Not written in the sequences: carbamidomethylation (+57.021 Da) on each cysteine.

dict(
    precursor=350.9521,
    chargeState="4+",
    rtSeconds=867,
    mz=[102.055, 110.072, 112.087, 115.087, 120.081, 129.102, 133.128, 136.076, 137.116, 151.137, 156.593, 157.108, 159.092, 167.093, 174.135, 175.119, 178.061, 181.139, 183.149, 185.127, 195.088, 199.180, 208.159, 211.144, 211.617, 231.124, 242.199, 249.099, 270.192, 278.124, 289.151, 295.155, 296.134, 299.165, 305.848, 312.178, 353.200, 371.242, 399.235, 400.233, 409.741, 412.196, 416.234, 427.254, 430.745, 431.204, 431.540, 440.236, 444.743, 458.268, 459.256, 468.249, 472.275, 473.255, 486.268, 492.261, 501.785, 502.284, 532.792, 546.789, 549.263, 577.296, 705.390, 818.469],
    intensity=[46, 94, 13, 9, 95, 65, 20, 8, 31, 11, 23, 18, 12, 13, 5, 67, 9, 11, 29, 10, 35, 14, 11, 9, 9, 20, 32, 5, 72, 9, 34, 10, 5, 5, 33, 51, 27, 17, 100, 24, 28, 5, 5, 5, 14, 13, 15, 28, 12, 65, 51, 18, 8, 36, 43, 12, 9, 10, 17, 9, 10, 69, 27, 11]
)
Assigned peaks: 399.235 b3; 110.072 imm(H); 270.192 b2; 577.296 y4; 175.119 y1; 458.268 y7²⁺; 312.178 y2; 102.055 imm(E); 486.268 b4; 289.151 y4²⁺; 305.848 y7³⁺; 242.199 a2; 183.149 internal PL-CO; 440.236 y3; 409.741 y6²⁺; 705.390 y5; 353.200 y5²⁺; 156.593 y2²⁺; 157.108 y1-H2O; 371.242 a3; 112.087 imm(R-NH3); 818.469 y6; 295.155 y2-NH3; 502.284 y8²⁺ isotope; 501.785 y8²⁺; 211.144 internal PL; 472.275 b8-H2O²⁺
Assignment: RIESPLKHQHR, 0.99
Molecular formula: C60H101N23O16
Theoretical neutral mass: 1399.7797 Da
Mass error: -0.3 ppm
Bonds covered: 9 of 10
Protein: mRNA export factor RAE1 (RAE1, P78406)
Taxon: Homo sapiens
Observed mass: 1399.779 Da

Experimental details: The biological material was derived from Homo sapiens. Conditions of this sample: extract: whole proteome; method: triplex SILAC (light/medium/heavy), basic reversed-phase fractionation, Q Exactive; silac mix: light DMSO, medium lenalidomide 1 uM, heavy lenalidomide 10 uM; fraction: 01. Proteins were cut into peptides with trypsin. Fragmentation was done with HCD.